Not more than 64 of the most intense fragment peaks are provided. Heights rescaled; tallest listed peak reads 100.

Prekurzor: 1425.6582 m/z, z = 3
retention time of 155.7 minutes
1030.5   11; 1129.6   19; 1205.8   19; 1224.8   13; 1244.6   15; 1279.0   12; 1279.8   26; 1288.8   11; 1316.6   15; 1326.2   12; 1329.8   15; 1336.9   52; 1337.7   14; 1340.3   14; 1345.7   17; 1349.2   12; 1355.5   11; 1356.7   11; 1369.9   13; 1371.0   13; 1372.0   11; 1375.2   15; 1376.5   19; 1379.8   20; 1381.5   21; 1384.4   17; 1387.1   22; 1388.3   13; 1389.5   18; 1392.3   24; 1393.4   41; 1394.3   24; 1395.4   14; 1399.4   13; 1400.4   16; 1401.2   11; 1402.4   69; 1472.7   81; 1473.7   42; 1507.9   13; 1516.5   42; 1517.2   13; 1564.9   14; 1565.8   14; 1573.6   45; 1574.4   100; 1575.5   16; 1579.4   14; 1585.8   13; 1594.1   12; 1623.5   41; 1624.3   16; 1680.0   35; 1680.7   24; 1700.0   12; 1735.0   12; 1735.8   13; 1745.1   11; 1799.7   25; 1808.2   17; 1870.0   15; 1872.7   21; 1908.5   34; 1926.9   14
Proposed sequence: M[Oxidation]LSLAEQQLVDC[Carbamidomethyl]AQDFNNHGC[Carbamidomethyl]QGGLPSQAFEYILYNK
P(correct): 99%
Calculated monoisotopic mass: 4273.9507 Da; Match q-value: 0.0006; Protein: Pro-cathepsin H (CTSH, P09668); Residues: 161-197; Organism: Homo sapiens; Order not shown by the fragments: M1-A5, C12-Q14, D15-C21, P26-I33, L34-K37
Fragment matches: 1030.5 = b9, 1129.6 = b10, 1205.8 = y21 2+ or y31 3+, 1224.8 = b21 2+, 1244.6 = b11, 1288.8 = y10 or b22 2+, 1336.9 = y23 2+, 1345.7 = b24 2+, 1393.4 = b25-H2O 2+, 1402.4 = b25 2+, 1472.7 = y12, 1473.7 = y12 isotope, 1516.5 = y26 2+, 1573.6 = y27 2+, 1585.8 = y13, 1623.5 = y28 2+, 1680.0 = y29 2+, 1700.0 = y15, 1808.2 = y31 2+, 1870.0 = b33 2+, 1872.7 = y32 2+

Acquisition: The specimen is from Homo sapiens. Sample conditions: method: Orbitrap Fusion Lumos, trypsin digest, CID. The digestion used trypsin. Fragmentation was carried out by CID. Fragment masses are of low resolution, good to about 0.5 m/z.